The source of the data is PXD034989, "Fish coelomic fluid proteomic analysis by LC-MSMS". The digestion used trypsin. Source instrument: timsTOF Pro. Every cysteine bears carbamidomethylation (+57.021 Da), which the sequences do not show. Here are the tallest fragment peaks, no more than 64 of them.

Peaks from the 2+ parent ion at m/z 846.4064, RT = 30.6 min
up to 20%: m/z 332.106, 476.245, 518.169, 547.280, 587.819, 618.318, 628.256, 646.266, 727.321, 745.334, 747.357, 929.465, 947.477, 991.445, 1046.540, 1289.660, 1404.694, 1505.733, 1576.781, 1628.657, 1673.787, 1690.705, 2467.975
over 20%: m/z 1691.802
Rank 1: DATDDKVTVEAAEATR
Chance of being right: 0.99
Runners-up: -
Molecular formula: C68H114N20O30
Monoisotopic mass: 1690.8010 Da
Intensity explained: 90%
Bond coverage: 11 of 15
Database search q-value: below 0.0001
Measured neutral mass: 1690.798 Da
Order not shown by the fragments: T8-V9, E13-R16
Assigned peaks:
internal-TDD 332.106
y_4 476.245
b_5 518.169
y_5 547.280
y_11(2+) 587.819
y_6 618.318
b_6-18 628.256
b_6 646.266
b_7-18 727.321
b_7 745.334
y_7 747.357
y_9-18 929.465
y_9 947.477
y_10 1046.540
y_12 1289.660
y_13 1404.694
y_14 1505.733
y_15 1576.781
p 1691.802